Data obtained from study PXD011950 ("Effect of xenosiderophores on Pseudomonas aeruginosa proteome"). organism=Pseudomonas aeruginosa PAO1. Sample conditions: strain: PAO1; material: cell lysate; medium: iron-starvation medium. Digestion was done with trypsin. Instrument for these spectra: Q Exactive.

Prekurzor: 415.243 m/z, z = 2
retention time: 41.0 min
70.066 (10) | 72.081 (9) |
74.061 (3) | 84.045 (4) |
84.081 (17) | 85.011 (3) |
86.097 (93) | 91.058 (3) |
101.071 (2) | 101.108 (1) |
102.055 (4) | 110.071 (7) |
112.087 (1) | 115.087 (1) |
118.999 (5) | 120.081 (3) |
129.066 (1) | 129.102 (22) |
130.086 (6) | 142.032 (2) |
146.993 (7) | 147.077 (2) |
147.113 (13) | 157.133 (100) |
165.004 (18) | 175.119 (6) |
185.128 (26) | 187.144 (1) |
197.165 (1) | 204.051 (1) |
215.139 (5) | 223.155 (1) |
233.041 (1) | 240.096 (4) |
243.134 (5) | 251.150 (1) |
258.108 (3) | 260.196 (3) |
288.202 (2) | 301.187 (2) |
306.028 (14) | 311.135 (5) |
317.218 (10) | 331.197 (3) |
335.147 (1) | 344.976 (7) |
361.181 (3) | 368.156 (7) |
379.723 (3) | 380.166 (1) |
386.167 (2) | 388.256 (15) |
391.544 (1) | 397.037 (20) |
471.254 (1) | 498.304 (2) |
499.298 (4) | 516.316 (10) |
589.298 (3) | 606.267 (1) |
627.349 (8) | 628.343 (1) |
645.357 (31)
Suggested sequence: ALEQAGLK, probability 99%
Elemental formula: C36H64N10O12; Share of listed intensity explained: 70%; Backbone bonds with an ion: 7 of 7; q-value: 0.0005; Protein: Putative aliphatic sulfonates-binding protein (PA3445, Q9HYG1); Location: 151-158; Organism: Pseudomonas aeruginosa; Precursor neutral mass: 828.471 Da; Order taken from the database: none
Peak assignments:
* 84.045 = Imm-E-18
* 84.081 = Imm-K-17
* 86.097 = Imm-L/I
* 101.071 = Imm-Q
* 101.108 = Imm-K
* 102.055 = Imm-E
* 129.066 = int. AG
* 129.102 = y1-18
* 130.086 = y1-17
* 147.113 = y1
* 157.133 = a2
* 185.128 = b2
* 215.139 = int. LE-28
* 240.096 = int. EQ-18
* 243.134 = int. LE
* 258.108 = int. EQ
* 260.196 = y2
* 317.218 = y3
* 379.723 = y7^2+
* 386.167 = int. EQAG
* 388.256 = y4
* 516.316 = y5
* 627.349 = y6-18
* 645.357 = y6